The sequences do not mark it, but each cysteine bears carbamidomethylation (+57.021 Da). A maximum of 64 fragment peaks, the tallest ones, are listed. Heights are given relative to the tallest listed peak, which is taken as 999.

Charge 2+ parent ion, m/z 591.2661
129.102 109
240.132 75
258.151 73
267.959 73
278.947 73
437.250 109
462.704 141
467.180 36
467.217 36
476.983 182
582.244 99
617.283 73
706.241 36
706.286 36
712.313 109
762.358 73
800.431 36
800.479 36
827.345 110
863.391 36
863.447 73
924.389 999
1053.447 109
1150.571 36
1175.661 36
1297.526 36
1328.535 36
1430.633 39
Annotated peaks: y7 = 924.39, y7²⁺ = 462.70, y6 = 827.35, y3 = 437.25, y5 = 712.31, y8 = 1053.45, b2-H2O = 240.13, b2 = 258.15
Interpretation: KEPDCDVYR
Certainty: confident
Matched intensity: 59%
Bond coverage: 5 of 8
Observed mass: 1180.518 Da
Order not fixed by the main ion series: C5-D6, V7-R9

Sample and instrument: Species sampled: Sus scrofa domesticus. Sample details: material: spermatozoa. The peptides result from digestion with trypsin. The instrument used was TripleTOF 5600.